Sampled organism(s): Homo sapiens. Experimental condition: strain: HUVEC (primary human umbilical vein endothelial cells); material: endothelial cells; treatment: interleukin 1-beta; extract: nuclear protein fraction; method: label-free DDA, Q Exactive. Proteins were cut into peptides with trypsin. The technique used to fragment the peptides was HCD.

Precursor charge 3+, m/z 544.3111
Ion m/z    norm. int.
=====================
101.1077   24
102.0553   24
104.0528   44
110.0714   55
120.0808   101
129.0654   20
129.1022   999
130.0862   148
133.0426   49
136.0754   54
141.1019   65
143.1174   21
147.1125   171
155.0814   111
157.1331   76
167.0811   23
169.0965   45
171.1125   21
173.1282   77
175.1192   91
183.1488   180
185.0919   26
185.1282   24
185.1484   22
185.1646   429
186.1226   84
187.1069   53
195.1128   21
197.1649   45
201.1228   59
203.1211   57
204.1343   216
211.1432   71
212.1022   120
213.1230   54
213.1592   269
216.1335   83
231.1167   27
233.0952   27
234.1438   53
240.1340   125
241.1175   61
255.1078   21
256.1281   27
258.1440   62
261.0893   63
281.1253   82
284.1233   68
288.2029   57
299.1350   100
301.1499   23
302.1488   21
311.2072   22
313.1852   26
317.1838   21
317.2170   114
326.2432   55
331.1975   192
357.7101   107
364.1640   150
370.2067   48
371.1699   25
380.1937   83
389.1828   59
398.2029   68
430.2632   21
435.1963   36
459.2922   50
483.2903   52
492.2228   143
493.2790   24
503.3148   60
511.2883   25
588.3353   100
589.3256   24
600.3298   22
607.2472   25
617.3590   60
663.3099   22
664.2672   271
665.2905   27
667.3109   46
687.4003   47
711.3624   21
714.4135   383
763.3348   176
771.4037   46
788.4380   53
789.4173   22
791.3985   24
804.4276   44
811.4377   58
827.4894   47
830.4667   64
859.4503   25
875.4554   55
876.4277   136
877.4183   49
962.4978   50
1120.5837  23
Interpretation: KEMVTSKLPNSVLGK
Reliability: firm, 99%
PTMs: none | Theoretical neutral mass: 1629.9124 Da | Backbone bonds with an ion: 9 of 14 | Species: Homo sapiens | Stretches of unproven order: K1-E2, V4-K7, S11-V12
Labelled peaks: [(101.11, "a1"), (102.06, "imm. E"), (104.05, "imm. M"), (129.10, "y1-18"), (130.09, "y1-17"), (147.11, "y1"), (186.12, "y2-18"), (187.11, "y2-17"), (204.13, "y2"), (240.13, "b2-18"), (241.12, "b2-17"), (258.14, "b2"), (281.13, "PNS-18 internal"), (299.14, "PNS internal"), (301.15, "NSV internal"), (317.18, "TSK internal"), (317.22, "y3"), (357.71, "y7^2+"), (371.17, "b3-18"), (389.18, "b3"), (398.20, "PNSV internal"), (430.26, "TSKL internal"), (503.31, "y5"), (511.29, "PNSVL internal"), (600.33, "y6-17"), (617.36, "y6"), (687.40, "y13^2+"), (714.41, "y7"), (804.43, "b7"), (827.49, "y8")]